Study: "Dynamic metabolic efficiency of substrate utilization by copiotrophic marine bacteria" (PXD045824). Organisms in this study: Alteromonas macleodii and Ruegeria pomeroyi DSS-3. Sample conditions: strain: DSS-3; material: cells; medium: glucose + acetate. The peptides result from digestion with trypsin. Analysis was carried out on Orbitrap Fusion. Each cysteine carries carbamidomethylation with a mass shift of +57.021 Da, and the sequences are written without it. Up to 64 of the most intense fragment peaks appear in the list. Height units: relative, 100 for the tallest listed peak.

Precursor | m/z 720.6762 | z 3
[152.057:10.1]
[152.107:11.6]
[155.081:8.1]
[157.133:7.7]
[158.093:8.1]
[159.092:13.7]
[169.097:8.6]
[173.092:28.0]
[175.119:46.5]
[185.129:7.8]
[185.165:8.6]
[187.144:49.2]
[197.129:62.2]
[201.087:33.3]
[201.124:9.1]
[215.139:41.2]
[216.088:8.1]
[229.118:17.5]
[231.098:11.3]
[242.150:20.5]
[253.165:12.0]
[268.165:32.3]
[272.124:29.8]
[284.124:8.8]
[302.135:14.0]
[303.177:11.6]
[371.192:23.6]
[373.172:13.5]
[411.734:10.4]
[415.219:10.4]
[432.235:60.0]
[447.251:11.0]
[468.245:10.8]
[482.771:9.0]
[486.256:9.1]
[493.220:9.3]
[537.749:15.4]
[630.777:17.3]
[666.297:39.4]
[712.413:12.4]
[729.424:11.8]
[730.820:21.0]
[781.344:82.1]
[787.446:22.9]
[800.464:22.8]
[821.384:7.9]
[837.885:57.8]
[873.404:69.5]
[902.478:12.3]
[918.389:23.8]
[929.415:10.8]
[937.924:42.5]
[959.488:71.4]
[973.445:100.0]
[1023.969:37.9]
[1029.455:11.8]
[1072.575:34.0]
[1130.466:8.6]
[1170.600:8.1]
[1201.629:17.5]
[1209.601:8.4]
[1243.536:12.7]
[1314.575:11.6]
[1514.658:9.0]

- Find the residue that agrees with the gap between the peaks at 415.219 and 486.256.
  Observed 71.037, residue mass 71.037, matched to alanine (A).

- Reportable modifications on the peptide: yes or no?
  None.

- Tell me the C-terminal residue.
  Arginine (R).

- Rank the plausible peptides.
  LTAEALTEAGERPNCDAWR [99%]

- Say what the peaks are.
  m/z 175.119: y1 +R
m/z 432.235: y3 +AW
m/z 918.389: y7
m/z 537.749: y8^2+ +R
m/z 630.777: y10^2+ +GE
m/z 666.297: y11^2+ +A
m/z 730.820: y12^2+ +E
m/z 781.344: y13^2+ +T
m/z 837.885: y14^2+ +L
m/z 873.404: y15^2+ +A
m/z 937.924: y16^2+ +E
m/z 973.445: y17^2+ +A
m/z 1023.969: y18^2+ +T
m/z 215.139: b2 +LT
m/z 415.219: b4 +AE
m/z 486.256: b5 +A
m/z 158.093: y1-NH3
m/z 1243.536: y10-NH3
m/z 1314.575: y11-NH3
m/z 929.415: y16-NH3^2+
m/z 197.129: b2-H2O
m/z 268.165: b3-H2O
m/z 468.245: b5-H2O
m/z 187.144: a2
m/z 155.081: internal TA-H2O
m/z 157.133: internal AL-CO
m/z 173.092: internal TA
m/z 185.129: internal AL
m/z 201.087: internal AE
m/z 231.098: internal TE
m/z 272.124: internal AEA
m/z 284.124: internal TAE-H2O
m/z 302.135: internal TAE
m/z 373.172: internal TAEA
m/z 159.092: imm W

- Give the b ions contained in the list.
  b2, b4 and b5.

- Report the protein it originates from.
  Sulfoacetaldehyde acetyltransferase (SPOA0309, Q5LKS2, Ruegeria pomeroyi), residues 323 to 341.